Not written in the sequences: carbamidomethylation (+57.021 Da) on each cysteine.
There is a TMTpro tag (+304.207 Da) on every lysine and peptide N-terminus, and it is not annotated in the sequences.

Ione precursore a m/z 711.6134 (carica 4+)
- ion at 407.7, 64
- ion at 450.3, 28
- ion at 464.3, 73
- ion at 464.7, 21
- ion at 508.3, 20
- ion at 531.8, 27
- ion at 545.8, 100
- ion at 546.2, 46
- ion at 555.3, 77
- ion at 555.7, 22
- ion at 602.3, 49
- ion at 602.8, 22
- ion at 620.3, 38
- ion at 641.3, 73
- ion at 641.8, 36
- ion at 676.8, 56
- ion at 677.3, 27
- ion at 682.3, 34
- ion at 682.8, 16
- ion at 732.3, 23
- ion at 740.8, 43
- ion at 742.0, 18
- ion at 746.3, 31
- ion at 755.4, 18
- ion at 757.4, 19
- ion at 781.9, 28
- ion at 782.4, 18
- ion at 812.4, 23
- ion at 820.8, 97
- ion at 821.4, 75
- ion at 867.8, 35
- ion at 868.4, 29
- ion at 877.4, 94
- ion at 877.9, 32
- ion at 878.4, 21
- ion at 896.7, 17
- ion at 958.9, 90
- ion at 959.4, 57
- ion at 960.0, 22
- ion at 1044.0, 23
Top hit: LSDHGLYLCQAGDGSNRDEK
Match confidence: 99%
Theoretical neutral mass: 2842.4165 Da
Mass error: +2.8 ppm
Share of listed intensity explained: 53%
Species: Macaca mulatta
Neutral mass: 2842.424 Da
Ions assigned:
407.7	b5++
464.3	b6++
545.8	b7++
602.8	b8++
620.3	b3
676.8	y10++
682.3	b9++
740.8	y11++
746.3	b10++
757.4	b4
781.9	b11++
820.8	y12++
867.8	b13++
877.4	y13++
896.7	b14++
958.9	y14++
1044.0	y16++

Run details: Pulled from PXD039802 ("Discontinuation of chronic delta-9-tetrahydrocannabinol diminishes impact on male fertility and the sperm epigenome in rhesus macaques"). The sample was prepared from Macaca mulatta. The proteins had been digested by trypsin. The mass spectrometer used for acquisition was Orbitrap Fusion. MS2 resolution: low (0.5 m/z tolerance).